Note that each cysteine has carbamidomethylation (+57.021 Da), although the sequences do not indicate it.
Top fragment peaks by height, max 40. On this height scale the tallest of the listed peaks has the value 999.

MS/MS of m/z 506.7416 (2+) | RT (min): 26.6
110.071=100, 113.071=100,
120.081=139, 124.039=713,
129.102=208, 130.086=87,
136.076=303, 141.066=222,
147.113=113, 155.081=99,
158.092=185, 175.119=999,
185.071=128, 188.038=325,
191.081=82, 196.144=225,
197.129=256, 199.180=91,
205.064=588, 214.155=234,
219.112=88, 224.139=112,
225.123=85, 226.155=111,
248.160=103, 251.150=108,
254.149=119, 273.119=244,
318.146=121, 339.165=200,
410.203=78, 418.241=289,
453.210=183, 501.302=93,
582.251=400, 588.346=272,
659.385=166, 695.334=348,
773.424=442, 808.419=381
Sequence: GM[Oxidation]LIEYDR 0.99
Modified residues: oxidation on M2
Precursor error: -0.9 ppm
Cleavages seen: 5 of 7
Species: Phaeodactylum tricornutum
Neutral mass: 1011.469 Da
Order not fixed by the main ion series: G1-M2, Y6-D7
Matched peaks: imm Y at 136.076 | b2-CH4SO at 141.066 | y1-NH3 at 158.092 | y1 at 175.119 | b2 at 205.064 | b3-CH4SO at 254.149 | y2-NH3 at 273.119 | b3 at 318.146 | y5-H2O++ at 339.165 | y3 at 453.210 | y4 at 582.251 | y5 at 695.334 | y6 at 808.419

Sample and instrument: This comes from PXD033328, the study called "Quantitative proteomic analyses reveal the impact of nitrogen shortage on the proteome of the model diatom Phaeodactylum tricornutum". Biological source: Phaeodactylum tricornutum. Sample conditions: strain: Pt1 CCMP2561; material: cells; time: 7 days. Proteolytic enzyme: trypsin. Fragmentation was carried out by HCD, with Q Exactive HF as the instrument.